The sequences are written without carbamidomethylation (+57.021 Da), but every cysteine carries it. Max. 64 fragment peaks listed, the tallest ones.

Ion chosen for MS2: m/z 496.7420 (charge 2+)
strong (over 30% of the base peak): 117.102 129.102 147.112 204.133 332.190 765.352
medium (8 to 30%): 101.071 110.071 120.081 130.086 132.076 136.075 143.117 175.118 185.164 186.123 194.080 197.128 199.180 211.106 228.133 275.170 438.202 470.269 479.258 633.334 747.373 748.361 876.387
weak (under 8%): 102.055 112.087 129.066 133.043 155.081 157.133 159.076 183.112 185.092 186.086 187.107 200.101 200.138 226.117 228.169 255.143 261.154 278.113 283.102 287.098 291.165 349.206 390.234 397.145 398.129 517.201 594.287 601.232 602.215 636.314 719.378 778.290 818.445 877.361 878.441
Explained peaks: 147.112 = y1 | 204.133 = y2 | 275.170 = y3 | 332.190 = y4 | 479.258 = y5 | 594.287 = y6 | 765.352 = y8 | 228.133 = b2 | 129.102 = y1-H2O | 130.086 = y1-NH3 | 186.123 = y2-H2O | 187.107 = y2-NH3 | 876.387 = y9-NH3 | 438.202 = y9-H2O²⁺ | 211.106 = b2-NH3 | 200.138 = a2 | 186.086 = GAG internal | 287.098 = GND internal | 101.071 = imm(Q) | 120.081 = imm(F)
Best hit: VQGNDFGAGK
Chance of being right: 0.99
Elemental formula: C42H65N13O15
Stretches of unproven order: V1-Q2, G3-N4

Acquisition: Peptides were produced with trypsin as the protease. Acquired on Q Exactive HF with HCD.